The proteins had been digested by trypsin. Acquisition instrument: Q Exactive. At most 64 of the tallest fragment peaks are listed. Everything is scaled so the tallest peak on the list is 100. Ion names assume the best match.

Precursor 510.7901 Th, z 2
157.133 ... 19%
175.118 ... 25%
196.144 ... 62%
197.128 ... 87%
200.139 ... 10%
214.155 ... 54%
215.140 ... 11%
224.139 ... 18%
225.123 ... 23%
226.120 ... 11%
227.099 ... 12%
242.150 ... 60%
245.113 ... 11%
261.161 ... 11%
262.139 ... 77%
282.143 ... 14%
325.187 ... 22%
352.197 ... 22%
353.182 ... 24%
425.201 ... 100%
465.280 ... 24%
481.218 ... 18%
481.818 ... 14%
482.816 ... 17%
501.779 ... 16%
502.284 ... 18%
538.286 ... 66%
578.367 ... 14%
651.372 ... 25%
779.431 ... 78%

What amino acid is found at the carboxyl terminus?
That is lysine (K).

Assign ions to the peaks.
y3+ = 425.201; y7+ = 779.431; y2+ = 262.139; y4+ = 538.286; b2+ = 242.150; a2+ = 214.155; y5+ = 651.372; b4-NH3+ = 353.182; b5-H2O+ = 465.280; b2-NH3+ = 225.123; b4-H2O+ = 352.197; p-H2O++ 13C = 502.284; b2-H2O+ = 224.139; p-H2O++ = 501.779; b6-H2O+ = 578.367; b3-NH3+ = 282.143; y2-NH3+ = 245.113

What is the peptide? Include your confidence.
QLGAILYDK
Confidence in the match: almost certain, 99%

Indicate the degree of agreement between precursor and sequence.
The calculated m/z comes out at 510.7898, for an error of +0.5 ppm.

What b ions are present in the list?
b2.

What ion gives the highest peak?
Assignment for m/z 425.201: y3+, i.e. the last 3 residues (YDK), charge 1+.

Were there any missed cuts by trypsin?
Zero.